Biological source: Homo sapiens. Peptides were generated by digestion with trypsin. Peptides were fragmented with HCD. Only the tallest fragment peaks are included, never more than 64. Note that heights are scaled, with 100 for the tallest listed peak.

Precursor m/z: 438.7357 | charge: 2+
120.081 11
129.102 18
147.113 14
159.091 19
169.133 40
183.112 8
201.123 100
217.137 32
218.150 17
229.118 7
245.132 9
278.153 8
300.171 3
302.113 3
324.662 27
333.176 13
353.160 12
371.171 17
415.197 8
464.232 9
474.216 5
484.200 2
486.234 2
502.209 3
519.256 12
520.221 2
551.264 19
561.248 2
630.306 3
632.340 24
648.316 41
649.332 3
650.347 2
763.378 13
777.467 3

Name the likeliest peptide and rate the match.
1) LMLWDAK - 0.99

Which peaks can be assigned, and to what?
y1+ (147.11) | y2+ (218.15) | y3+ (333.18) | y4+ (519.26) | y5+ (632.34) | y6+ (763.38) | b2+ (245.13) | y1-H2O+ (129.10) | y2-NH3+ (201.12) | a2+ (217.14) | int LW (300.17) | int WD (302.11) | int LWD (415.20) | int LWDA (486.23) | immonium W (159.09)

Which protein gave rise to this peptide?
E3 ubiquitin-protein ligase UBR1 (UBR1, Q8IWV7), residues 355 to 361.